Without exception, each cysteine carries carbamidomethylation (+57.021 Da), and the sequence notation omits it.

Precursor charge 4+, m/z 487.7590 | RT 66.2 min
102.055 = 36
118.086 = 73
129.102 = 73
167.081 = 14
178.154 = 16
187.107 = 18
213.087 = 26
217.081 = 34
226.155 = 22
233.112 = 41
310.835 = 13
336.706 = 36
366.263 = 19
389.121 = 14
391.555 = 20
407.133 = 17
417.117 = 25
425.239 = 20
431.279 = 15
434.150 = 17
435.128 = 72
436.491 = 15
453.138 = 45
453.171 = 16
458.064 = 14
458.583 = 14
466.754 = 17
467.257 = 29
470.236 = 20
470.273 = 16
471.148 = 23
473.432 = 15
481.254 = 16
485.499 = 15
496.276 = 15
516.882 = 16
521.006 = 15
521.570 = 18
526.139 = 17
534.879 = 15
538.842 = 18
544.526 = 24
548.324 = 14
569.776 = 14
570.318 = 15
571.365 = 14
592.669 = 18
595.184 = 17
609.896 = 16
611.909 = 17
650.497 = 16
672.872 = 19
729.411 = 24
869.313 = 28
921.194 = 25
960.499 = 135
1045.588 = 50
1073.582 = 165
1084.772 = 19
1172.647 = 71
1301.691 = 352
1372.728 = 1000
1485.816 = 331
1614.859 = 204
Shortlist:
1) PKDRPSAAHIVEALETDV: almost certain, 98%
Modifications: none; Source protein: Lymphokine-activated killer T-cell-originated protein kinase (PBK, Q96KB5); Species: Homo sapiens
Peaks accounted for:
118.086,y(1)
233.112,y(2)
226.155,b(2)
960.499,b(9)
1073.582,b(10)
1172.647,b(11)
391.555,b(11)+++
1301.691,b(12)
1372.728,b(13)
1485.816,b(14)
1614.859,b(15)
1045.588,a(10)
217.081,internal TD
102.055,immonium E

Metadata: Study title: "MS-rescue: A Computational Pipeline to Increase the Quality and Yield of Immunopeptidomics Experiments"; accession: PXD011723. The analysed material came from Homo sapiens. Experimental condition: strain: Jurkat; material: cells; health: T-cell acute lymphoblastic leukemia; treatment: lysis with sodium deoxycholate; dose: 0.25% (w/v); extract: HLA class I immunoprecipitation (W6/32); fraction: pooled odd fractions. Digestion enzyme: none used. Analysis was carried out on Orbitrap Fusion Lumos.